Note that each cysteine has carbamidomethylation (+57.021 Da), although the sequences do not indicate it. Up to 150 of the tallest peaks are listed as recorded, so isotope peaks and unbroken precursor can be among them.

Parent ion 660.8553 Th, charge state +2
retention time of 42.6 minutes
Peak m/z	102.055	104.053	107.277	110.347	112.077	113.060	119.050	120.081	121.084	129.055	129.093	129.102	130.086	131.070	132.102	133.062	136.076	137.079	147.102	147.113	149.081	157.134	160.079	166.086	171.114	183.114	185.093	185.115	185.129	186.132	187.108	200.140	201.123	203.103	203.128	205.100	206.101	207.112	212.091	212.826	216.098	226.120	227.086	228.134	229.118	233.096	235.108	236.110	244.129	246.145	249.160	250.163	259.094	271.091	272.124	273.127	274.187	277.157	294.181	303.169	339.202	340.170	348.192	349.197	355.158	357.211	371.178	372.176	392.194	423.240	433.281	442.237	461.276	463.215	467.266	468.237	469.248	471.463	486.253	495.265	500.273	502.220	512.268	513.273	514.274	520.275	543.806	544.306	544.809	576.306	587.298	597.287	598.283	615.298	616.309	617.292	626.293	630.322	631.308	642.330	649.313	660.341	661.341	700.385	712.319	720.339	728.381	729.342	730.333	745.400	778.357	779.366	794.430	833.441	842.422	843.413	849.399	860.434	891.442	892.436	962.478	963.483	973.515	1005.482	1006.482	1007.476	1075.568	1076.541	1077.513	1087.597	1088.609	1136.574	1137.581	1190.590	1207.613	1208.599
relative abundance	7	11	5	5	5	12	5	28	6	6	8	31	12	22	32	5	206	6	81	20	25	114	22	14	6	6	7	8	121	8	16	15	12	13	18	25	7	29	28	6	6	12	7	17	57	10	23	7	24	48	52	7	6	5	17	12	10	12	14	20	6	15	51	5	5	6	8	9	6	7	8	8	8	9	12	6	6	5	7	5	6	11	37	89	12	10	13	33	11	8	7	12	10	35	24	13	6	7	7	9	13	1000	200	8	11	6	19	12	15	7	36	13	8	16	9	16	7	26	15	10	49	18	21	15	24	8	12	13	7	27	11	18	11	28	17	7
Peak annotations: 132.102 is y1 | 246.145 is y2 | 745.400 is y6 | 860.434 is y7 | 973.515 is y8 | 1136.574 is y9 | 1207.613 is y10 | 185.129 is b2 | 348.192 is b3 | 461.276 is b4 | 576.306 is b5 | 833.441 is b7 | 962.478 is b8 | 1075.568 is b9 | 228.134 is y2-H2O | 229.118 is y2-NH3 | 728.381 is y6-NH3 | 842.422 is y7-H2O | 843.413 is y7-NH3 | 1190.590 is y10-NH3 | 157.134 is a2 | 433.281 is a4 | 357.211 is internal IDK | 372.176 is internal EEI | 463.215 is internal AYID | 486.253 is internal IDKE | 500.273 is internal KEEI | 520.275 is internal YIDK | 102.055 is immonium E | 136.076 is immonium Y | 137.079 is immonium Y iso1 | 186.132 is b2 iso1 | 349.197 is b3 iso1 | 963.483 is b8 iso1 | 1137.581 is y9 iso1
Assignment: IAYIDKEEINL
Posterior probability: 99%
Modifications: none; Monoisotopic mass: 1319.6973 Da; Mass error: -0.9 ppm; Intensity explained: 28%; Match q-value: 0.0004

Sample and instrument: Proteins were subjected to digestion with trypsin. Measured on Q Exactive HF (HCD).